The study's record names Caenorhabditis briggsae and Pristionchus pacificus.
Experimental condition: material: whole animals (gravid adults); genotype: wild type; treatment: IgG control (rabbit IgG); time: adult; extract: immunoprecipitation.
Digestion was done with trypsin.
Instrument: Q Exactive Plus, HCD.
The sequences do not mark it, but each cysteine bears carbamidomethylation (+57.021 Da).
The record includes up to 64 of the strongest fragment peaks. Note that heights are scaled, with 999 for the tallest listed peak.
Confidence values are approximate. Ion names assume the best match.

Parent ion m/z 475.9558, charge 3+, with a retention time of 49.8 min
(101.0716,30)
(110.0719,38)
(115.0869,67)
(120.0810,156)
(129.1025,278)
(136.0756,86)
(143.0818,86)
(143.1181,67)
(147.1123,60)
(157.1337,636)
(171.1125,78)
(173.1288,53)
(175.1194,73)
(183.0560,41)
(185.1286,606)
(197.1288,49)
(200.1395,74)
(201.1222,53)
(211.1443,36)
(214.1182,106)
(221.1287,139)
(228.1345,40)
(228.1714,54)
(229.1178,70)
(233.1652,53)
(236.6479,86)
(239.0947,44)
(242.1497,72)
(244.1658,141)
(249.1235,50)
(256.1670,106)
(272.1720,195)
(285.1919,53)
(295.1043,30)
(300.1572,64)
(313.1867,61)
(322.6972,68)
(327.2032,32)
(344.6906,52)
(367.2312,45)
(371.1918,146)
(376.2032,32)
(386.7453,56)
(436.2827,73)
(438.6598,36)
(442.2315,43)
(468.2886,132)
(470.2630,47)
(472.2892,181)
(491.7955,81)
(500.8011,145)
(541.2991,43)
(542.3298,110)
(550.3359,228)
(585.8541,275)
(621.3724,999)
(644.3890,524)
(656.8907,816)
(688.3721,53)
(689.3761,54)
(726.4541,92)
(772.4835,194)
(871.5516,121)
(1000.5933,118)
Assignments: 115.0869 = int AA-CO; 120.0810 = immonium F; 143.0818 = int AA; 143.1181 = int AV-CO; 157.1337 = a2; 171.1125 = int AV; 175.1194 = y1; 185.1286 = b2; 201.1222 = int VE-CO; 214.1182 = int AAA; 228.1714 = a3; 229.1178 = int VE; 242.1497 = int AAV; 256.1670 = b3; 272.1720 = y2; 300.1572 = int AVE; 313.1867 = int AAAV; 322.6972 = y5++; 327.2032 = b4; 371.1918 = int AAVE; 386.7453 = y6++; 436.2827 = y7++; 472.2892 = int VKPF; 491.7955 = y8-H2O++; 500.8011 = y8++; 550.3359 = y9++; 585.8541 = y10++; 621.3724 = y11++; 644.3890 = y5; 656.8907 = y12++; 772.4835 = y6; 871.5516 = y7; 1000.5933 = y8
Best hit: IAAAVEVKPFKPR
Reliability: near certain
Next best: nothing close
Modified residues: none; Precursor error: -3.4 ppm; Explained intensity: 76%; Bond coverage: 10 of 12; Taxon: Pristionchus pacificus; Precursor neutral mass: 1424.846 Da; Order not fixed by the main ion series: P9-K11